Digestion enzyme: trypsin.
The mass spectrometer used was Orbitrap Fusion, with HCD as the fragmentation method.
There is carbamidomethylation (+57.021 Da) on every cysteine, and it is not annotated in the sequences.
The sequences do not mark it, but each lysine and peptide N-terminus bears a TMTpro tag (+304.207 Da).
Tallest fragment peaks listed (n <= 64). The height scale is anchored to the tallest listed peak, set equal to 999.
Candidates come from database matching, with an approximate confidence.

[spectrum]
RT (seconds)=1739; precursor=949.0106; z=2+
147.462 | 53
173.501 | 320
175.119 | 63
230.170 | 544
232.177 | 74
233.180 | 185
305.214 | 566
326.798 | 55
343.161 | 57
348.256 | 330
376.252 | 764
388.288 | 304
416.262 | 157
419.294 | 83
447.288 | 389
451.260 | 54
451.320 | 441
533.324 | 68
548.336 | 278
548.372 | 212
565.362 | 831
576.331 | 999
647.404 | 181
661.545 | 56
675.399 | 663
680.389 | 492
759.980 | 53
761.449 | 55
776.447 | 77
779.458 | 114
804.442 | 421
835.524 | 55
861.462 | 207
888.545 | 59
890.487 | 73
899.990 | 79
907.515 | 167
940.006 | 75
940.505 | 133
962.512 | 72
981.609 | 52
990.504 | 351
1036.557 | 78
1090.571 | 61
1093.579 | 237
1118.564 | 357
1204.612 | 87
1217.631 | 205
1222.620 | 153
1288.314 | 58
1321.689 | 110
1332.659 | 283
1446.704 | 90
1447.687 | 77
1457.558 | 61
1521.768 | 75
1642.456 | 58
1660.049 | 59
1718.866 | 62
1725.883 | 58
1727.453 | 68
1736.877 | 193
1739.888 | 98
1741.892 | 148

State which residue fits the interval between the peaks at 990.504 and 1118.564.
The difference is 128.060, which corresponds to glutamine (Q), residue mass 128.059.

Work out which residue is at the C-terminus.
That is lysine (K).

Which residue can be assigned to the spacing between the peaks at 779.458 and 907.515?
A gap of 128.057 fits glutamine (Q), residue mass 128.059.

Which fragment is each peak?
* 305.214 = cleaved tag
* 343.161 = int. QVD
* 348.256 = a1
* 376.252 = b1
* 419.294 = a2
* 447.288 = b2
* 451.320 = y1
* 548.336 = a3
* 565.362 = y2
* 576.331 = b3
* 647.404 = a4
* 675.399 = b4
* 680.389 = y3
* 761.449 = y4-H2O
* 776.447 = a5
* 779.458 = y4
* 804.442 = b5
* 861.462 = b6
* 890.487 = y5-NH3
* 907.515 = y5
* 940.006 = precursor-H2O^2+
* 940.505 = precursor-NH3^2+
* 962.512 = a7
* 990.504 = b7
* 1036.557 = y6
* 1090.571 = a8
* 1093.579 = y7
* 1118.564 = b8
* 1204.612 = y8-H2O
* 1217.631 = b9
* 1222.620 = y8
* 1321.689 = y9
* 1332.659 = b10
* 1446.704 = b11
* 1521.768 = y11

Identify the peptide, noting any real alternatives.
AAEVEGEQVDNK (prob. 99%)

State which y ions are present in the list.
y1, y2, y3, y4, y5, y6, y7, y8, y9 and y11.

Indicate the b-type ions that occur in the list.
b1, b2, b3, b4, b5, b6, b7, b8, b9, b10 and b11.

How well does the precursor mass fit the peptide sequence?
Theory gives m/z 949.0116; the error is then -1.0 ppm.

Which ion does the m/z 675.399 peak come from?
You are looking at b4 at m/z 675.399, which corresponds to the first 4 residues (AAEV), charge 1+.